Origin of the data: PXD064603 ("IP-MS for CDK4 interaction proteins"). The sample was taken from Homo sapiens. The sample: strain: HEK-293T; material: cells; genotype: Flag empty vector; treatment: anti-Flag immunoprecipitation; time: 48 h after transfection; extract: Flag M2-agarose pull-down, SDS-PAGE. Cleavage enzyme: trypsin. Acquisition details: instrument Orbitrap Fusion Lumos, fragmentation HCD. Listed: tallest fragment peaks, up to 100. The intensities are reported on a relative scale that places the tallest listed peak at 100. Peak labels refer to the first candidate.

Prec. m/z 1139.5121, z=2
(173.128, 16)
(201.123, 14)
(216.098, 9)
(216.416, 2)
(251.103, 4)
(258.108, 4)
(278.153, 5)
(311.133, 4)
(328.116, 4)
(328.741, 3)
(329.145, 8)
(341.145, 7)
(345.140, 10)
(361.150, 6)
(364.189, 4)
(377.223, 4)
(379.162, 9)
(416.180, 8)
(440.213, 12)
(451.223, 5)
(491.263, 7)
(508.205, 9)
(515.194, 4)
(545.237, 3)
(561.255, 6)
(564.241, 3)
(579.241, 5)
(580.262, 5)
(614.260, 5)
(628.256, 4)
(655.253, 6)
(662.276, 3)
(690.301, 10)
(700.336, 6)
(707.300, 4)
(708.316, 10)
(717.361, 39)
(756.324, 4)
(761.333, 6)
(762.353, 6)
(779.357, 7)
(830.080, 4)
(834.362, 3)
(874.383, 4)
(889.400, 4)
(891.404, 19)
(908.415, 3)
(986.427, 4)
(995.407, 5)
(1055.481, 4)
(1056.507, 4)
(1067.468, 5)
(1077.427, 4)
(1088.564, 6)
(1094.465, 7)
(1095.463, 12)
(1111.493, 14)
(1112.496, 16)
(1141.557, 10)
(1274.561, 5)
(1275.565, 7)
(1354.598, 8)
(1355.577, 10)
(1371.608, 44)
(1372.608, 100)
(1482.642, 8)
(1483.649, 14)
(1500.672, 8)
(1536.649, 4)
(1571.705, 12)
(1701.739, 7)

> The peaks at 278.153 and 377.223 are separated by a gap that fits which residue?
The separation is 99.070, consistent with valine (V) at residue mass 99.068.

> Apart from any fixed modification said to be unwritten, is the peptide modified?
Yes, it bears propionamide on C13.

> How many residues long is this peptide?
A total of 19 residues.

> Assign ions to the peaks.
278.153: y(2), 377.223: y(3), 491.263: y(4), 717.361: y(6), 891.404: y(7), 1111.493: y(9), 1274.561: y(10), 1371.608: y(11), 201.123: b(2), 364.189: b(3), 451.223: b(4), 708.316: b(6), 779.357: b(7), 700.336: y(6)-NH3, 874.383: y(7)-NH3, 1094.465: y(9)-NH3, 1354.598: y(11)-NH3, 1482.642: y(12)-NH3, 690.301: b(6)-H2O, 889.400: b(8)-H2O, 173.128: a(2), 311.133: QEA-H2O internal, 329.145: QEA internal, 341.145: PEN internal, 345.140: SQE internal, 361.150: YSQ-H2O internal, 379.162: YSQ internal, 416.180: SQEA internal, 440.213: PENV internal, 508.205: YSQE internal, 515.194: C(pam)PEN internal, 655.253: PYGYC(pam) internal, 1112.496: y(9) iso1, 1275.565: y(10) iso1

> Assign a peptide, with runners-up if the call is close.
TVYSQEAQPYGYC(pam)PENVMK
Certainty: 90%